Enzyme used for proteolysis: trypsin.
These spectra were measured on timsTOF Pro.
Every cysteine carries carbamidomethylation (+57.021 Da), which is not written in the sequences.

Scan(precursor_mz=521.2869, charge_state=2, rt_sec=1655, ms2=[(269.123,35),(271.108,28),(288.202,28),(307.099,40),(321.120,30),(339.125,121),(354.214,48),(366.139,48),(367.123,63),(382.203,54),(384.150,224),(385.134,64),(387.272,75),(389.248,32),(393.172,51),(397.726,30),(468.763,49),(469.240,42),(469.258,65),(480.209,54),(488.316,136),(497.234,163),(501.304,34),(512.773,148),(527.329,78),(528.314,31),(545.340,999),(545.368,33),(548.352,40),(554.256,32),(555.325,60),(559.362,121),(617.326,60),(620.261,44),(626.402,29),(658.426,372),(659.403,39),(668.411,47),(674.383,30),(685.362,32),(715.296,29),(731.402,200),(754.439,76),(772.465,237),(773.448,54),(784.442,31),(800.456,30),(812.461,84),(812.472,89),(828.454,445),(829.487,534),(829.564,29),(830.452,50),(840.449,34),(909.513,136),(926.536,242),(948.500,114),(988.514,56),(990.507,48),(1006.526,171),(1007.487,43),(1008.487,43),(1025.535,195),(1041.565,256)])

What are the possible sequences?
DPGNLGTVIR
Certainty: high

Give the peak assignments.
269.12 int PGN, 288.20 y2+, 366.14 b4-H2O+, 367.12 b4-NH3+, 384.15 b4+, 387.27 y3+, 469.24 a5+, 480.21 b5-NH3+, 488.32 y4+, 497.23 b5+, 512.77 precursor-NH3++, 527.33 y5-H2O+, 528.31 y5-NH3+, 545.34 y5+, 554.26 b6+, 658.43 y6+, 772.47 y7+, 812.46 y8-NH3+, 829.49 y8+, 909.51 y9-NH3+, 926.54 y9+, 1041.57 precursor+